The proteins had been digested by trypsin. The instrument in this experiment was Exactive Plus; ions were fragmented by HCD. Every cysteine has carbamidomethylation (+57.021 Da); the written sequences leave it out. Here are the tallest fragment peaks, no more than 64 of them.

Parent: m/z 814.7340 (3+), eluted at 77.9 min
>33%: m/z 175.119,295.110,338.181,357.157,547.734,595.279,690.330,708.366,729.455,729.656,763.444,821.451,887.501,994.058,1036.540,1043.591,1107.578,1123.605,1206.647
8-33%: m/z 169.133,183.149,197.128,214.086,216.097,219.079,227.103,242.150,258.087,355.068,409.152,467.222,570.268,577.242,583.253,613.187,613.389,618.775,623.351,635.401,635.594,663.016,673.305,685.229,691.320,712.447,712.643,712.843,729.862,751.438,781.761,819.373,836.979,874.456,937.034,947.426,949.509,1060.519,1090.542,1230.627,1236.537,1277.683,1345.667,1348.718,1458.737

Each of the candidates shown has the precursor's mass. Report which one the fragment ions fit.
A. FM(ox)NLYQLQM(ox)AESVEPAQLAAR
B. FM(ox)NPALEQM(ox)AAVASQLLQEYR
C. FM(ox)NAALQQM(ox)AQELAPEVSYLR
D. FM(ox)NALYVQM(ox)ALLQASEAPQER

B (FM(ox)NPALEQM(ox)AAVASQLLQEYR). Count the b and y ions that match: 3 for A, 19 for B, 3 for C and 3 for D.

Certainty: very high
Annotation: 175.119 y1+; 338.181 y2+; 467.222 y3+; 595.279 y4+; 708.366 y5+; 821.451 y6+; 949.509 y7+; 1036.540 y8+; 1107.578 y9+; 1206.647 y10+; 1277.683 y11+; 1348.718 y12+; 295.110 b2+; 409.152 b3+; 577.242 b5+; 690.330 b6+; 819.373 b7+; 947.426 b8+; 1236.537 b11+; 1090.542 y9-NH3+; 673.305 b6-NH3+; 216.097 int SQ; 219.079 int M(ox)A; 242.150 int QL